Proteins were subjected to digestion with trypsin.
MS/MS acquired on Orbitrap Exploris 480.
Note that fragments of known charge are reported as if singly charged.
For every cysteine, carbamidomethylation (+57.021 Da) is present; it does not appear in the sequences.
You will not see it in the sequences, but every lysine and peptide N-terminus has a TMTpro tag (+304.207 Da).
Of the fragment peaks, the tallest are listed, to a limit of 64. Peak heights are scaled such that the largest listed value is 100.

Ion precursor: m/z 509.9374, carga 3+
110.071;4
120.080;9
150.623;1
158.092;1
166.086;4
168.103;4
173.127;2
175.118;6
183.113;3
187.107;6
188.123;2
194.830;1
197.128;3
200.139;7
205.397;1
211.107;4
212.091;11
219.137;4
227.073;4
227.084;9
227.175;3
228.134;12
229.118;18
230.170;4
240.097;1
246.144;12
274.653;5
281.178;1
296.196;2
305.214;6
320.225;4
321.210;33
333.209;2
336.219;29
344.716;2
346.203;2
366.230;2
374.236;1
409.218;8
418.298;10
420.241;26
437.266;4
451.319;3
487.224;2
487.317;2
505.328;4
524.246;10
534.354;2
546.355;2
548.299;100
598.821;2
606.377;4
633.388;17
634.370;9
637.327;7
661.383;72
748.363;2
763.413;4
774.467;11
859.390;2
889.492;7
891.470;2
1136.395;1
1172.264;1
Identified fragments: 120.080 -> F immonium | 158.092 -> y1-NH3 | 175.118 -> y1 | 305.214 -> whole tag | 409.218 -> y3 | 418.298 -> b1 | 487.317 -> b2-H2O | 505.328 -> b2 | 524.246 -> y4 | 606.377 -> a3 | 634.370 -> b3 | 637.327 -> y5 | 748.363 -> y6-NH3 | 763.413 -> b4 | 891.470 -> b5
Suggested sequence: LSEEQLDSFR
Probability correct: 0.90
Matched intensity: 16%; Bond coverage: 8 of 9; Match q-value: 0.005; Observed mass: 1526.790 Da; Order not fixed by the main ion series: S8-F9